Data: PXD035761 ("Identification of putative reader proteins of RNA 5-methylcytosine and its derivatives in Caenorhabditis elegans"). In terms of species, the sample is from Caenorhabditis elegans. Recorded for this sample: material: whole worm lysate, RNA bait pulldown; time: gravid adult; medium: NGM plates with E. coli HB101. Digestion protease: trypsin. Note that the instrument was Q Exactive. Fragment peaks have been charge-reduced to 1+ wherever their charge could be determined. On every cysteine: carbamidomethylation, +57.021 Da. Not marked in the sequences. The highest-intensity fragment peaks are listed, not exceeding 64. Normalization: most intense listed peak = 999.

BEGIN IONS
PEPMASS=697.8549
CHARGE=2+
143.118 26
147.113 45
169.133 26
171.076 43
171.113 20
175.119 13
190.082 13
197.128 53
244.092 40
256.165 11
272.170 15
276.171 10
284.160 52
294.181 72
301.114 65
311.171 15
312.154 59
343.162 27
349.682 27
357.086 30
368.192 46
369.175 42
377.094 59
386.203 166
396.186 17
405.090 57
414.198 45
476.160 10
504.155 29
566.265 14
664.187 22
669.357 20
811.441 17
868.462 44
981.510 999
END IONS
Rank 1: GADGLP(ox)GLP(ox)GAQGPR [75%]
Precursor neutral mass: 1393.695 Da
Fragment assignments:
143.118 internal GL-CO
171.076 internal P(ox)G
171.113 internal GL
175.119 y1
244.092 b3
272.170 y2
284.160 internal GLP(ox)
301.114 b4
349.682 y7++
386.203 a5
396.186 b5-H2O
414.198 b5
811.441 y8
868.462 y9
981.510 y10